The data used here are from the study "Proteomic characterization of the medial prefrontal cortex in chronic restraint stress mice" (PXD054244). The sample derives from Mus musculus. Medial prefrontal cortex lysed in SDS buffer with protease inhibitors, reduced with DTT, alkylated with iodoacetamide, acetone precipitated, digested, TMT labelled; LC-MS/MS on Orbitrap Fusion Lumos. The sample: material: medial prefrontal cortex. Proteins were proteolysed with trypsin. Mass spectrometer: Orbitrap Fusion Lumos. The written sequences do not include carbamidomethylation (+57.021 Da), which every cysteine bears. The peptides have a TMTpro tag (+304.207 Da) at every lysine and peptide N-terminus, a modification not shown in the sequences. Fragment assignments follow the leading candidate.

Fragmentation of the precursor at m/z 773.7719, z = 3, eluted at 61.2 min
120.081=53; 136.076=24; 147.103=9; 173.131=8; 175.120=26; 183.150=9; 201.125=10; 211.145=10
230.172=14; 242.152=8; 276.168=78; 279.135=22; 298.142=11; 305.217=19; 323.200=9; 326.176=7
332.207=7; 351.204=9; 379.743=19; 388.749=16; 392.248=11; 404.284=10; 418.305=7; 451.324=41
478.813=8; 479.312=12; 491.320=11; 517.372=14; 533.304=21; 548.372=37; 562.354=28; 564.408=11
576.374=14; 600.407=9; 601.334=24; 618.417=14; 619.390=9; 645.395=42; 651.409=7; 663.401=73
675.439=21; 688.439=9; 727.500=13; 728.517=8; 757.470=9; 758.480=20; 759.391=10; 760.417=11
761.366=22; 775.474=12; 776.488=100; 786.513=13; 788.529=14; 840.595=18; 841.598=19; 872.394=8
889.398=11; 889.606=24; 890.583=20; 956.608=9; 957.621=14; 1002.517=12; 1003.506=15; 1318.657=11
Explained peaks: 175.120 [y(1)] | 276.168 [y(2)] | 305.217 [intact tag] | 392.248 [b(1)] | 491.320 [b(2)] | 562.354 [b(3)] | 601.334 [y(5)] | 645.395 [b(4)-H2O] | 663.401 [b(4)] | 758.480 [b(5)-H2O] | 761.366 [y(6)] | 776.488 [b(5)] | 872.394 [y(7)-NH3] | 1002.517 [y(8)]
Match: SVATLILDSLLQCPIDTR, probability 99%
Molecular formula: C95[13C]7H176N24[15N]2O32S
Calculated monoisotopic mass: 2318.2840 Da
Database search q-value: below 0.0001
From protein: Actin-related protein 10 (Actr10, Q9QZB7)
Protein positions: 279-296
Residues the ladder does not order: I6-L10, L11-Q12, P14-D16